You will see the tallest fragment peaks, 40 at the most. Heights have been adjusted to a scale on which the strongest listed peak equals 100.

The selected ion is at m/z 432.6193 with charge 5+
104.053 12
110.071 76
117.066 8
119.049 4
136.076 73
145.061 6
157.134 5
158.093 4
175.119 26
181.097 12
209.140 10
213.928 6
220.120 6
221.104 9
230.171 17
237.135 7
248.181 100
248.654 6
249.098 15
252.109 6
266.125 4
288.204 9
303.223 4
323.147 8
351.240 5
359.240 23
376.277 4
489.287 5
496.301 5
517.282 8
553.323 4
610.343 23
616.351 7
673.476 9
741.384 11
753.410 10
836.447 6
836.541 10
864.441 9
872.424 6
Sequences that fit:
* [TMT6plex]-SGVYQHVTGEMMGGHAIR (probable)
Elemental formula: C89[13C]4H148N27[15N]O27S2 | Monoisotopic mass: 2158.0615 Da | Precursor error: -0.6 ppm | Matched intensity: 57% | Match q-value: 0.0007 | Order not fixed by the main ion series: S1-E10
Peak identities: immonium H 110.071, immonium Y 136.076, y1 175.119, y3 359.240, y6 610.343, intact tag 230.171, immonium M 104.053, y7 741.384, int HV-CO 209.140, y2 288.204, int GGHA 323.147, int HV 237.135, y4^2 248.654, y8 872.424, int GGH 252.109, y4 496.301, y5 553.323, int QH 266.125, y1-NH3 158.093

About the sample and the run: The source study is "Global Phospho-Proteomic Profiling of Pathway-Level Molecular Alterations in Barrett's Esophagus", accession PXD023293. Sample species: Homo sapiens. Proteolysis was carried out with trypsin. What were the spectra measured on? Q Exactive HF-X. The software merged each recognised isotope cluster into one peak at charge 1.